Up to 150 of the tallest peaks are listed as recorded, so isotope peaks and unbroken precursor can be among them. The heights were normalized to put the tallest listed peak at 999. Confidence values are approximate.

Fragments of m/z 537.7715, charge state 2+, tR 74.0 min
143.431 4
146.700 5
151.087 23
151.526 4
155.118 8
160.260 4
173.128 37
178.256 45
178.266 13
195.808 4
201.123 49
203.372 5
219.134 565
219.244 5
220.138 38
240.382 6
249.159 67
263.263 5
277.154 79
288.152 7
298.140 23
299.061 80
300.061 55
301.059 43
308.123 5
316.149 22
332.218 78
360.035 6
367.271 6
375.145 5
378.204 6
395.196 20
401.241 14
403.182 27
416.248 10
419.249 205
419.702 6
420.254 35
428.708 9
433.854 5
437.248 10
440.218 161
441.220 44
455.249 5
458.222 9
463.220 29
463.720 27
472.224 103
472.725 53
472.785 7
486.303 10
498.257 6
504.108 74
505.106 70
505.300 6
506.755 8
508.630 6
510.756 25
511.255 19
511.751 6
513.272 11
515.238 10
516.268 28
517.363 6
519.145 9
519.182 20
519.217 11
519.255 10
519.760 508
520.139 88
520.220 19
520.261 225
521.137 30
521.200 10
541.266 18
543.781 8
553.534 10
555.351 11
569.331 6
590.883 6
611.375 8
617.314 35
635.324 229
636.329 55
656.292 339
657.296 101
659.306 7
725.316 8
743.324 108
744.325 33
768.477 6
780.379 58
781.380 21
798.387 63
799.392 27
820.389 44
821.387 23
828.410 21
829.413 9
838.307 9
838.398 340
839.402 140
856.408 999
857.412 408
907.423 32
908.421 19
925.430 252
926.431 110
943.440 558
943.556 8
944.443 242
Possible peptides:
* YLYTDSISL | almost certain, 99%
Share of listed intensity explained: 73%
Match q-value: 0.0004
Protein: RCC1 and BTB domain-containing protein 2 (RCBTB2, O95199)
Position in protein: 447-455
Species: Homo sapiens
Measured neutral mass: 1073.528 Da
Residues the ladder does not order: Y1-L2
Identified fragments:
219.134: y2+
332.218: y3+
419.249: y4+
635.324: y6+
798.387: y7+
277.154: b2+
440.218: b3+
541.266: b4+
656.292: b5+
743.324: b6+
856.408: b7+
943.440: b8+
201.123: y2-H2O+
401.241: y4-H2O+
516.268: y5-H2O+
617.314: y6-H2O+
780.379: y7-H2O+
725.316: b6-H2O+
838.398: b7-H2O+
925.430: b8-H2O+
249.159: a2+
513.272: a4+
828.410: a7+
298.140: internal-DSI-H2O
316.149: internal-DSI
378.204: internal-LYT
403.182: internal-DSIS
220.138: y2+ iso1
420.254: y4+ iso1
441.220: b3+ iso1
636.329: y6+ iso1
657.296: b5+ iso1
744.325: b6+ iso1
781.380: y7-H2O+ iso1
799.392: y7+ iso1
829.413: a7+ iso1
839.402: b7-H2O+ iso1
857.412: b7+ iso1
926.431: b8-H2O+ iso1
944.443: b8+ iso1

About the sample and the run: The sample originates from Homo sapiens. Sample details: material: brain tumor tissue; clinical group: medulloblastoma; extract: HLA class I immunoprecipitation (W6/32). The peptides went into the measurement without being digested by a protease. Tandem mass spectra were obtained on Orbitrap Fusion Lumos by means of CID fragmentation.